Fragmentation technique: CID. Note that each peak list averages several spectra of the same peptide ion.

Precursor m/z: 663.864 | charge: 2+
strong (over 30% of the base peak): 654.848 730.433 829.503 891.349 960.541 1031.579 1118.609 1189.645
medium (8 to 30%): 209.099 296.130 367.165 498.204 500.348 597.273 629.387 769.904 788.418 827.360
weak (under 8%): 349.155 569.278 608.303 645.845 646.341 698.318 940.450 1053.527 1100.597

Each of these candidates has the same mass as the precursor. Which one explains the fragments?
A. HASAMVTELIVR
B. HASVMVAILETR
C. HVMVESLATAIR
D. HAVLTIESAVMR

Choice A (HASAMVTELIVR). Ion matches (b and y): 17 for A, 5 for B, 1 for C and 3 for D.

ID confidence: confident
Ion assignments: 209.10 [b2] | 296.13 [b3] | 349.16 [b4-H2O] | 367.17 [b4] | 498.20 [b5] | 500.35 [y4] | 569.28 [a6] | 597.27 [b6] | 629.39 [y5] | 654.85 [parent-H2O(2+)] | 698.32 [b7] | 730.43 [y6] | 827.36 [b8] | 829.50 [y7] | 940.45 [b9] | 960.54 [y8] | 1031.58 [y9] | 1053.53 [b10] | 1100.60 [y10-H2O] | 1118.61 [y10] | 1189.65 [y11]